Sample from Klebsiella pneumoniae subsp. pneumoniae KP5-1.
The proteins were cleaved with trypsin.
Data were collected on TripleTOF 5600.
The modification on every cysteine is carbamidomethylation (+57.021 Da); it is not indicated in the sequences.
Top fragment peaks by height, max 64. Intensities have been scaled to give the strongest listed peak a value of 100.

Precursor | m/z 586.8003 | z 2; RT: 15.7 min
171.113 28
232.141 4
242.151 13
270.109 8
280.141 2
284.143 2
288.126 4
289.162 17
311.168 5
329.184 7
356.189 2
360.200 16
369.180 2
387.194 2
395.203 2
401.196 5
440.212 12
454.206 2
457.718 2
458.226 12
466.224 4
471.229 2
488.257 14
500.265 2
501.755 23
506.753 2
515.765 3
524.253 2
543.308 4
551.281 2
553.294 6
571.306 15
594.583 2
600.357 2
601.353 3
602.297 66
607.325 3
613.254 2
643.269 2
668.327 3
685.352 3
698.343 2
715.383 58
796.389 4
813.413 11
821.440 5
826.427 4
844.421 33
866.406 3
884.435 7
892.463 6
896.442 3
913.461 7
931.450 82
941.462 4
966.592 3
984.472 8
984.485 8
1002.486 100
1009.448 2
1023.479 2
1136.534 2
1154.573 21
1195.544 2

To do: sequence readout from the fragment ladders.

Precursor neutral mass is 1171.586 Da (m/z 586.8003, charge state 2+).

Reading from the C-terminal end, the y series starts at water plus a proton (19.018):
y2 232.141: +213.123 = a mass that would fit G + R, or N + V
y3 289.162: +57.021 = G
y4 360.200: +71.038 = A
y5 488.257: +128.057 = Q
y6 602.297: +114.040 = N
y7 715.383: +113.086 = L/I
y8 844.421: +129.038 = E
y9 931.450: +87.029 = S
y10 1002.486: +71.036 = A
The last y ion falls 170.11 short of MH+, which corresponds to a mass that would fit A + V, or G + L/I

b ions: N-terminus first, starting mass one proton (1.007):
b2 171.113: +170.106 = a mass that would fit A + V, or G + L/I
b3 242.151: +71.038 = A
b4 329.184: +87.033 = S
b5 458.226: +129.042 = E
b6 571.306: +113.080 = L/I
b7 685.352: +114.046 = N
b8 813.413: +128.061 = Q
b9 884.435: +71.022 = A
b10 941.462: +57.027 = G
MH+ - H2O - last b ion: 213.12 = a mass that would fit G + R, or N + V

Sequence with mass gaps: (170.106 Da)ASELNQAG(213.123 Da). Mass does not tell L from I, so L stands for either.

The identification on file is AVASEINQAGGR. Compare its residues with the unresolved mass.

AV weighs 170.106, for the gap of 170.106.
GR weighs 213.123, for the gap of 213.123.
Calculated mass 1171.595 Da; observed 1171.586 Da.

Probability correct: 99%
Peak identities:
- 232.141: y2
- 289.162: y3
- 360.200: y4
- 488.257: y5
- 602.297: y6
- 715.383: y7
- 844.421: y8
- 931.450: y9
- 466.224: y9 2+
- 1002.486: y10
- 501.755: y10 2+
- 551.281: y11 2+
- 171.113: b2
- 242.151: b3
- 329.184: b4
- 458.226: b5
- 571.306: b6
- 685.352: b7
- 813.413: b8
- 884.435: b9
- 941.462: b10
- 471.229: y5-NH3
- 698.343: y7-NH3
- 826.427: y8-H2O
- 913.461: y9-H2O
- 457.718: y9-NH3 2+
- 984.485: y10-H2O
- 311.168: b4-H2O
- 440.212: b5-H2O
- 553.294: b6-H2O
- 668.327: b7-NH3
- 796.389: b8-NH3
- 866.406: b9-H2O
- 543.308: a6
- 356.189: INQ internal
- 401.196: ASEI internal